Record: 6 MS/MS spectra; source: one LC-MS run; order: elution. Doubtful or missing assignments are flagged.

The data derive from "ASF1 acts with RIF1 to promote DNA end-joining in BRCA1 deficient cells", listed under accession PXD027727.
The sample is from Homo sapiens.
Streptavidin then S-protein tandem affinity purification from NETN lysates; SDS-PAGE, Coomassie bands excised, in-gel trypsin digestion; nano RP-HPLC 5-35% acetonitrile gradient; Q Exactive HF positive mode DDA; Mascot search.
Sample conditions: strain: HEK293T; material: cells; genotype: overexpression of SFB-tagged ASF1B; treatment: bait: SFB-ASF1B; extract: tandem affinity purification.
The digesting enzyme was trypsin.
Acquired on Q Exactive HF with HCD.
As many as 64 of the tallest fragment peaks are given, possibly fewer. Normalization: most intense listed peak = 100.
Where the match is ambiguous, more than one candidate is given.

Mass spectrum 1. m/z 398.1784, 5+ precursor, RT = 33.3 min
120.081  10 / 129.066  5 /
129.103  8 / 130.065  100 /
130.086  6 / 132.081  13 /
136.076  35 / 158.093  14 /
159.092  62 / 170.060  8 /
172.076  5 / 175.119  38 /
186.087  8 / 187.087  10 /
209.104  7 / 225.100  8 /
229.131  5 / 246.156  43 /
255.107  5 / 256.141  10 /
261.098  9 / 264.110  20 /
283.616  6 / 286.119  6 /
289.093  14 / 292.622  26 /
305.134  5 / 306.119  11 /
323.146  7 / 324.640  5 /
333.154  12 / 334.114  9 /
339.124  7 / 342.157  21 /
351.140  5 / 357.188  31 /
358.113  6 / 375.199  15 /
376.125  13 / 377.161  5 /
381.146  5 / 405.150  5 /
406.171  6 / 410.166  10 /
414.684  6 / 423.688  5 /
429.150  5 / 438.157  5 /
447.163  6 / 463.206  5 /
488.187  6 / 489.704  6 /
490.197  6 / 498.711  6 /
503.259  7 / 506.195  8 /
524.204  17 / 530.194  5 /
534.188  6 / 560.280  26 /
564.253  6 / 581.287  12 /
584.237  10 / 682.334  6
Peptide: NAHSATTWSGQYVGGAEAR, carrying an aluminium ion in place of three protons (+23.958 Da) at an undetermined site [40%]
Observed mass: 1985.856 Da
Assigned peaks:
120.081  10 (none) / 129.066  5 (int GA) /
129.103  8 (none) / 130.065  100 (none) /
130.086  6 (none) / 132.081  13 (none) /
136.076  35 (immonium Y) / 158.093  14 (a2) /
159.092  62 (immonium W) / 170.060  8 (none) /
172.076  5 (none) / 175.119  38 (y1) /
186.087  8 (b2) / 187.087  10 (none) /
209.104  7 (int AH) / 225.100  8 (int HS) /
229.131  5 (y2-NH3) / 246.156  43 (y2) /
255.107  5 (y5-H2O²⁺) / 256.141  10 (none) /
261.098  9 (none) / 264.110  20 (y5²⁺) /
283.616  6 (y6-H2O²⁺) / 286.119  6 (none) /
289.093  14 (none) / 292.622  26 (y6²⁺) /
305.134  5 (b3-H2O) / 306.119  11 (b3-NH3) /
323.146  7 (b3) / 324.640  5 (none) /
333.154  12 (b7-H2O²⁺) / 334.114  9 (none) /
339.124  7 (none) / 342.157  21 (b7²⁺) /
351.140  5 (none) / 357.188  31 (none) /
358.113  6 (none) / 375.199  15 (none) /
376.125  13 (none) / 377.161  5 (none) /
381.146  5 (y3-H2O) / 405.150  5 (none) /
406.171  6 (none) / 410.166  10 (none) /
414.684  6 (y8-H2O²⁺) / 423.688  5 (y8²⁺) /
429.150  5 (none) / 438.157  5 (none) /
447.163  6 (none) / 463.206  5 (b5-H2O) /
488.187  6 (none) / 489.704  6 (none) /
490.197  6 (none) / 498.711  6 (b10-NH3²⁺) /
503.259  7 (none) / 506.195  8 (none) /
524.204  17 (none) / 530.194  5 (none) /
534.188  6 (none) / 560.280  26 (none) /
564.253  6 (b6-H2O) / 581.287  12 (none) /
584.237  10 (y6) / 682.334  6 (none)

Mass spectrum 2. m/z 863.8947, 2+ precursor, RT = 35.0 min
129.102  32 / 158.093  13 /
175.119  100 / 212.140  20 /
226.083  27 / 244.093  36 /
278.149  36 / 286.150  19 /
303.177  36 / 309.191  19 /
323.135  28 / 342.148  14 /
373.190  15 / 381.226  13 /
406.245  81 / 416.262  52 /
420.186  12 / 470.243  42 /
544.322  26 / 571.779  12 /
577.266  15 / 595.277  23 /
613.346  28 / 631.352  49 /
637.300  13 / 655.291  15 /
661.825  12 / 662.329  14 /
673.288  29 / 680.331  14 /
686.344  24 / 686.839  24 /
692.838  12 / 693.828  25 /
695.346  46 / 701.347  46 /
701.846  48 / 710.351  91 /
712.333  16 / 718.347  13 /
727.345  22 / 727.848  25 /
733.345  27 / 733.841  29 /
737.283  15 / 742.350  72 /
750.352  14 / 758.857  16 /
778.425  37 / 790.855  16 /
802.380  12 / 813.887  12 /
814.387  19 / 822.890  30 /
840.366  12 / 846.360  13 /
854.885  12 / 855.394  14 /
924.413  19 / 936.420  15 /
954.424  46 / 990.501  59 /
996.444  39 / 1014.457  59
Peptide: ENPPM(ox)KPDFSQLQR + an aluminium ion in place of three protons (+23.958 Da) (site open) [80%]; ENPP(ox)MKPDFSQLQR with an aluminium ion in place of three protons (+23.958 Da); the site is not settled [10%]
Source protein: Histone chaperone ASF1B (ASF1B, Q9NVP2)
Residues: 124-137
Species: Homo sapiens
Observed mass: 1725.775 Da
Assigned peaks (top candidate):
129.102  32 (none) / 158.093  13 (y1-NH3) /
175.119  100 (y1) / 212.140  20 (none) /
226.083  27 (b2-H2O) / 244.093  36 (b2) /
278.149  36 (none) / 286.150  19 (y2-NH3) /
303.177  36 (y2) / 309.191  19 (none) /
323.135  28 (b3-H2O) / 342.148  14 (int PPM(ox)) /
373.190  15 (int PM(ox)K) / 381.226  13 (none) /
406.245  81 (none) / 416.262  52 (y3) /
420.186  12 (b4-H2O) / 470.243  42 (int PPM(ox)K) /
544.322  26 (y4) / 571.779  12 (y9²⁺) /
577.266  15 (none) / 595.277  23 (none) /
613.346  28 (y5-H2O) / 631.352  49 (y5) /
637.300  13 (none) / 655.291  15 (none) /
661.825  12 (y11-CH4SO²⁺) / 662.329  14 (y11-CH4SO²⁺ M+1) /
673.288  29 (none) / 680.331  14 (none) /
686.344  24 (none) / 686.839  24 (none) /
692.838  12 (none) / 693.828  25 (y11²⁺) /
695.346  46 (none) / 701.347  46 (none) /
701.846  48 (none) / 710.351  91 (y12-CH4SO²⁺) /
712.333  16 (none) / 718.347  13 (none) /
727.345  22 (none) / 727.848  25 (none) /
733.345  27 (y12-H2O²⁺) / 733.841  29 (y12-NH3²⁺) /
737.283  15 (none) / 742.350  72 (y12²⁺) /
750.352  14 (none) / 758.857  16 (none) /
778.425  37 (y6) / 790.855  16 (y13-NH3²⁺) /
802.380  12 (none) / 813.887  12 (none) /
814.387  19 (none) / 822.890  30 (none) /
840.366  12 (none) / 846.360  13 (none) /
854.885  12 (precursor-H2O²⁺) / 855.394  14 (precursor-H2O²⁺ M+1) /
924.413  19 (none) / 936.420  15 (none) /
954.424  46 (none) / 990.501  59 (none) /
996.444  39 (y8-H2O) / 1014.457  59 (y8)

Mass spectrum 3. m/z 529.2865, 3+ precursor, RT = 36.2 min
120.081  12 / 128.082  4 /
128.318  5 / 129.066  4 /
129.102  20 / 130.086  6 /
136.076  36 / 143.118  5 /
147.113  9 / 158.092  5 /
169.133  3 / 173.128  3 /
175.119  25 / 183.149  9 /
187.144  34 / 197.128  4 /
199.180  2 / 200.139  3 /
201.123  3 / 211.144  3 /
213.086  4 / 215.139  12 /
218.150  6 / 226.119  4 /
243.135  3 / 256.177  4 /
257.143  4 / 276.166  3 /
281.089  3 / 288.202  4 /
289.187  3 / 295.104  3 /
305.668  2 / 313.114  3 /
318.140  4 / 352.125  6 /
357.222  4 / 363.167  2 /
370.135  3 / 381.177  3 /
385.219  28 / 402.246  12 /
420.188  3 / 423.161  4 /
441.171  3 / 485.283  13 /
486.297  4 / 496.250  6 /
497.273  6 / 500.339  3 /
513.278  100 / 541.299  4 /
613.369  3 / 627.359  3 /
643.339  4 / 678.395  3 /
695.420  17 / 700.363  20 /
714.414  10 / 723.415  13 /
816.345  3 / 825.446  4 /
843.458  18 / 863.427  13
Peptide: RVEQPLYGLD(-h2o)GSAAK [55%]; RVEQPLYGLDGS(-h2o)AAK [30%]
Source protein: Serine/threonine-protein kinase tousled-like 2 (TLK2, Q86UE8)
Residues: 123-137
Species: Homo sapiens
Observed mass: 1584.838 Da
Assigned peaks (top candidate):
120.081  12 (b2-NH3²⁺) / 128.082  4 (none) /
128.318  5 (none) / 129.066  4 (none) /
129.102  20 (y1-H2O) / 130.086  6 (y1-NH3) /
136.076  36 (immonium Y) / 143.118  5 (none) /
147.113  9 (y1) / 158.092  5 (none) /
169.133  3 (none) / 173.128  3 (none) /
175.119  25 (none) / 183.149  9 (int PL-CO) /
187.144  34 (none) / 197.128  4 (none) /
199.180  2 (none) / 200.139  3 (y2-H2O) /
201.123  3 (y2-NH3) / 211.144  3 (int PL) /
213.086  4 (none) / 215.139  12 (none) /
218.150  6 (y2) / 226.119  4 (int QP) /
243.135  3 (none) / 256.177  4 (b2) /
257.143  4 (b4²⁺) / 276.166  3 (none) /
281.089  3 (none) / 288.202  4 (none) /
289.187  3 (y3) / 295.104  3 (none) /
305.668  2 (b5²⁺) / 313.114  3 (int D(-h2o)GSA) /
318.140  4 (none) / 352.125  6 (none) /
357.222  4 (a3) / 363.167  2 (none) /
370.135  3 (none) / 381.177  3 (none) /
385.219  28 (b3) / 402.246  12 (none) /
420.188  3 (none) / 423.161  4 (none) /
441.171  3 (none) / 485.283  13 (a4) /
486.297  4 (none) / 496.250  6 (b4-NH3) /
497.273  6 (none) / 500.339  3 (none) /
513.278  100 (b4) / 541.299  4 (none) /
613.369  3 (none) / 627.359  3 (none) /
643.339  4 (y7) / 678.395  3 (none) /
695.420  17 (a6) / 700.363  20 (y8) /
714.414  10 (none) / 723.415  13 (b6) /
816.345  3 (none) / 825.446  4 (none) /
843.458  18 (none) / 863.427  13 (y9)

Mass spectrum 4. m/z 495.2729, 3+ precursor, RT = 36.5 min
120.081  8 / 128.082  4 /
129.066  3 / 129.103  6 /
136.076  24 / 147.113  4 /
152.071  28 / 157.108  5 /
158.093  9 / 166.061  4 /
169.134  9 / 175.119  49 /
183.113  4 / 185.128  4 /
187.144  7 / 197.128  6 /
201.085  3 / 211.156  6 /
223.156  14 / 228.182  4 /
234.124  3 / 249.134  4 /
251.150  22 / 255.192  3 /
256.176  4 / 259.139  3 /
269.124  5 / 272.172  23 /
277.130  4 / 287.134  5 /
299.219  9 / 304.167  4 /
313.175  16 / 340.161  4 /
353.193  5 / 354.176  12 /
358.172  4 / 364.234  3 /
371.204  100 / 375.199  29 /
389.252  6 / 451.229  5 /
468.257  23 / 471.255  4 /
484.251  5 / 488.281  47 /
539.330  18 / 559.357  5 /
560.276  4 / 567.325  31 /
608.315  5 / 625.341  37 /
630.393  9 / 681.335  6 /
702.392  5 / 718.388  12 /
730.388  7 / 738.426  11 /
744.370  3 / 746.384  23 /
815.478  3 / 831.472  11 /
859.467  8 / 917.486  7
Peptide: not identified
Observed mass: 1482.797 Da

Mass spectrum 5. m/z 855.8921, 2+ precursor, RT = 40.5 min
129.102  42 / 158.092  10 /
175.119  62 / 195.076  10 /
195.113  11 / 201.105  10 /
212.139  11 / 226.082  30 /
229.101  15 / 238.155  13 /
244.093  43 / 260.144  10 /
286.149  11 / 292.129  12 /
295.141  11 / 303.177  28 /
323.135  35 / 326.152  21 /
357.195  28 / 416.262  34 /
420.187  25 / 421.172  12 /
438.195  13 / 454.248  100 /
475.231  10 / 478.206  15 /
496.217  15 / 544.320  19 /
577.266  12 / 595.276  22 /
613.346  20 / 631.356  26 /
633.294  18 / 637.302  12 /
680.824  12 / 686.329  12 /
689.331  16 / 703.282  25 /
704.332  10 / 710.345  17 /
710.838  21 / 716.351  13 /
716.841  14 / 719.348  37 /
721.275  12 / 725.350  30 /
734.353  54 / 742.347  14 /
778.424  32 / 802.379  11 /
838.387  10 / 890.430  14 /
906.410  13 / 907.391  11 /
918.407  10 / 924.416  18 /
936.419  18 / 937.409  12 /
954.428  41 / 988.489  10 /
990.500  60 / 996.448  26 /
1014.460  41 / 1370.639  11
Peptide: ENPPMKPDFSQLQR + an aluminium ion in place of three protons (+23.958 Da) (site open) [90%]
Source protein: Histone chaperone ASF1B (ASF1B, Q9NVP2)
Residues: 124-137
Species: Homo sapiens
Observed mass: 1709.770 Da
Assigned peaks:
129.102  42 (none) / 158.092  10 (y1-NH3) /
175.119  62 (y1) / 195.076  10 (none) /
195.113  11 (int PP) / 201.105  10 (int PM-CO) /
212.139  11 (none) / 226.082  30 (b2-H2O) /
229.101  15 (int PM) / 238.155  13 (none) /
244.093  43 (b2) / 260.144  10 (int MK) /
286.149  11 (y2-NH3) / 292.129  12 (none) /
295.141  11 (none) / 303.177  28 (y2) /
323.135  35 (b3-H2O) / 326.152  21 (int PPM) /
357.195  28 (int PMK) / 416.262  34 (y3) /
420.187  25 (b4-H2O) / 421.172  12 (b4-NH3) /
438.195  13 (b4) / 454.248  100 (int PPMK) /
475.231  10 (none) / 478.206  15 (none) /
496.217  15 (none) / 544.320  19 (y4) /
577.266  12 (none) / 595.276  22 (none) /
613.346  20 (y5-H2O) / 631.356  26 (y5) /
633.294  18 (none) / 637.302  12 (y10²⁺) /
680.824  12 (none) / 686.329  12 (none) /
689.331  16 (none) / 703.282  25 (none) /
704.332  10 (none) / 710.345  17 (none) /
710.838  21 (none) / 716.351  13 (none) /
716.841  14 (none) / 719.348  37 (none) /
721.275  12 (none) / 725.350  30 (y12-H2O²⁺) /
734.353  54 (y12²⁺) / 742.347  14 (none) /
778.424  32 (y6) / 802.379  11 (none) /
838.387  10 (none) / 890.430  14 (none) /
906.410  13 (none) / 907.391  11 (none) /
918.407  10 (none) / 924.416  18 (none) /
936.419  18 (none) / 937.409  12 (none) /
954.428  41 (none) / 988.489  10 (none) /
990.500  60 (none) / 996.448  26 (y8-H2O) /
1014.460  41 (y8) / 1370.639  11 (y11)

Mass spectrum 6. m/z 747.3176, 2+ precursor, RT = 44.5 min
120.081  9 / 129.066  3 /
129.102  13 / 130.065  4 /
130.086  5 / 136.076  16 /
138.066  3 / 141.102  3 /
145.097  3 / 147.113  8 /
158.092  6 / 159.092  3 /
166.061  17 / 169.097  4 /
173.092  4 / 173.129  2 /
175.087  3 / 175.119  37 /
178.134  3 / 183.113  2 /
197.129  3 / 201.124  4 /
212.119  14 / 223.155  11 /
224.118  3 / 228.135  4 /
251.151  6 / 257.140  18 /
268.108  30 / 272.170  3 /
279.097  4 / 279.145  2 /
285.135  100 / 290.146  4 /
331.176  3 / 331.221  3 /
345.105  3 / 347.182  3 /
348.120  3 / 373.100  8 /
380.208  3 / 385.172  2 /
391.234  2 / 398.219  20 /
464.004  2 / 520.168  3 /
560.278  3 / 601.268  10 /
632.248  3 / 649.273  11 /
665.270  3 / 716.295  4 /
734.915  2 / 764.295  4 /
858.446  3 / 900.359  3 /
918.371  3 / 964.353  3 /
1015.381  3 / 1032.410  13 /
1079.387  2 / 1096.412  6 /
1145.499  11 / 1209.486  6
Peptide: FHINW(diox)DNNMDR [90%]
Intensity explained: 52%
Cleavages seen: 6 of 10
Source protein: Histone chaperone ASF1B (ASF1B, Q9NVP2)
Residues: 149-159
Species: Homo sapiens
Observed mass: 1492.621 Da
Assigned peaks:
120.081  9 (immonium F) / 129.066  3 (none) /
129.102  13 (none) / 130.065  4 (none) /
130.086  5 (none) / 136.076  16 (none) /
138.066  3 (none) / 141.102  3 (none) /
145.097  3 (none) / 147.113  8 (none) /
158.092  6 (y1-NH3) / 159.092  3 (immonium W) /
166.061  17 (none) / 169.097  4 (none) /
173.092  4 (none) / 173.129  2 (none) /
175.087  3 (none) / 175.119  37 (y1) /
178.134  3 (none) / 183.113  2 (none) /
197.129  3 (none) / 201.124  4 (none) /
212.119  14 (none) / 223.155  11 (int HI-CO) /
224.118  3 (none) / 228.135  4 (int IN) /
251.151  6 (int HI) / 257.140  18 (a2) /
268.108  30 (none) / 272.170  3 (none) /
279.097  4 (none) / 279.145  2 (none) /
285.135  100 (b2) / 290.146  4 (y2) /
331.176  3 (none) / 331.221  3 (none) /
345.105  3 (none) / 347.182  3 (none) /
348.120  3 (none) / 373.100  8 (none) /
380.208  3 (b3-H2O) / 385.172  2 (none) /
391.234  2 (none) / 398.219  20 (b3) /
464.004  2 (none) / 520.168  3 (none) /
560.278  3 (none) / 601.268  10 (none) /
632.248  3 (y5-NH3) / 649.273  11 (y5) /
665.270  3 (y10-NH3²⁺) / 716.295  4 (none) /
734.915  2 (none) / 764.295  4 (y6) /
858.446  3 (none) / 900.359  3 (none) /
918.371  3 (none) / 964.353  3 (y7-H2O) /
1015.381  3 (none) / 1032.410  13 (none) /
1079.387  2 (y8-NH3) / 1096.412  6 (y8) /
1145.499  11 (none) / 1209.486  6 (y9)